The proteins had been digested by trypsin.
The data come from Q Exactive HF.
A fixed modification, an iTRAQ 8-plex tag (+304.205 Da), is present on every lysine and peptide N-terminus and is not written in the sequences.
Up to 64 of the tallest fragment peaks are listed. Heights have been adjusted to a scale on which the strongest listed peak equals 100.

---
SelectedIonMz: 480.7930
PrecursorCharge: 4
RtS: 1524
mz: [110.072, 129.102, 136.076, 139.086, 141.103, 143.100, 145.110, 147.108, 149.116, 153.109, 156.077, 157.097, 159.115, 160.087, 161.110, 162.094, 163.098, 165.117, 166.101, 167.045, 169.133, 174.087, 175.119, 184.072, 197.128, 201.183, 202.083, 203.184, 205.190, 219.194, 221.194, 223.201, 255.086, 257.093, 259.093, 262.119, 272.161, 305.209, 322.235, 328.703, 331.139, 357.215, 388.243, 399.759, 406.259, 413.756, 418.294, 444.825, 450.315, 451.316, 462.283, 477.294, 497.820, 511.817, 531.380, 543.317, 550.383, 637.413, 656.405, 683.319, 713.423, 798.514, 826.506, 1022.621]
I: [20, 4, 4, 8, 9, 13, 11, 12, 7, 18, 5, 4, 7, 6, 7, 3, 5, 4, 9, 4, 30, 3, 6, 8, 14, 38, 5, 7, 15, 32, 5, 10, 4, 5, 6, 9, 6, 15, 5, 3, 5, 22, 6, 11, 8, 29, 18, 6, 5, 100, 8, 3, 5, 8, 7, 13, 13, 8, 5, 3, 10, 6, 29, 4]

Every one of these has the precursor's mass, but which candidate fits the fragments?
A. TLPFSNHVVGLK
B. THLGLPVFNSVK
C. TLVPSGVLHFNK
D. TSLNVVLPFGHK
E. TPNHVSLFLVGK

B; THLGLPVFNSVK. Compare the matched b and y ions: 2 for A, 15 for B, 2 for C, 2 for D and 2 for E.

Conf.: very high
Peak identities: 110.072 imm H | 272.161 b2++ | 305.209 tag ion | 328.703 b3++ | 357.215 b4++ | 406.259 b1 | 413.756 b5++ | 451.316 y1 | 462.283 b6++ | 511.817 b7++ | 543.317 b2 | 550.383 y2 | 637.413 y3 | 656.405 b3 | 713.423 b4 | 798.514 a5 | 826.506 b5 | 1022.621 b7